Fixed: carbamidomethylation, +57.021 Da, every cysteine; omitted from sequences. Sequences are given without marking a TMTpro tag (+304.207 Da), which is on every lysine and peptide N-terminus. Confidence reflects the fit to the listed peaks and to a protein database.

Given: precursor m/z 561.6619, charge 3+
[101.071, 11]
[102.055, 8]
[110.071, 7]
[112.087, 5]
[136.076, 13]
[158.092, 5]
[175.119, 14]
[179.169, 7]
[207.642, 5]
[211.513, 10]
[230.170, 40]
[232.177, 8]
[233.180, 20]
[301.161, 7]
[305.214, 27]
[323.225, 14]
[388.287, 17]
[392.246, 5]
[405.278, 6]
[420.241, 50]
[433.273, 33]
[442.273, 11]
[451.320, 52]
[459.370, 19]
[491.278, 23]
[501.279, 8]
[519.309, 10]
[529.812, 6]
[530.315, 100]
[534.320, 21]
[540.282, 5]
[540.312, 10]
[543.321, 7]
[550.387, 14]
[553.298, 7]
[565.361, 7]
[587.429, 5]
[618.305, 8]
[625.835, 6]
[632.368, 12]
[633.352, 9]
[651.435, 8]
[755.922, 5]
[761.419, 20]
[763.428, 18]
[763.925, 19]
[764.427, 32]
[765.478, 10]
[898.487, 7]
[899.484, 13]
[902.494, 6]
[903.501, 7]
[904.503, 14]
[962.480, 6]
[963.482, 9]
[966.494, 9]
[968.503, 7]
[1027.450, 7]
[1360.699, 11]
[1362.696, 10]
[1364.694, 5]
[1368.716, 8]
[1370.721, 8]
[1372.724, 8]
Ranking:
1. DVNERNTVK, probability 0.99
Modifications: only the fixed ones
Molecular formula: C59[13C]14H125N17[15N]4O23
Error: +1.8 ppm
Cleavages seen: 7 of 8
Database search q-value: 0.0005
Protein match: Signal transducer and activator of transcription 1-alpha/beta (STAT1, P42224)
Location: 367-375
Taxon: Homo sapiens
Measured neutral mass: 1681.964 Da
Marked peaks:
| m/z | ion |
|---|---|
| 451.320 | y1 +K |
| 550.387 | y2 +V |
| 651.435 | y3 +T |
| 765.478 | y4 +N |
| 632.368 | y8²⁺ |
| 420.241 | b1 +D |
| 519.309 | b2 +V |
| 633.352 | b3 +N |
| 392.246 | a1 |
| 102.055 | immonium E |
| 112.087 | immonium R-NH3 |
| 305.214 | intact tag |

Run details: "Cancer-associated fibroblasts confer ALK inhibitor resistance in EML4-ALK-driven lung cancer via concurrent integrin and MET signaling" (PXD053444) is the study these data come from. Organism of origin: Homo sapiens. Urea lysis, reduction/alkylation, Lys-C digestion, TMTpro 16-plex labelling, pooling, high-pH reversed-phase fractionation into 24 concatenated fractions; nanoLC C18 120-min gradient, Q Exactive HF-X, top-20 DDA. Recorded for this sample: run type: fraction series; extract: whole proteome (no phospho-enrichment); tmt channels: vehicle (DMSO) or ALK inhibitor (AL1), monoculture or coculture with fibroblasts, 4 replicates each; fraction: 11. The method of fragmentation was HCD.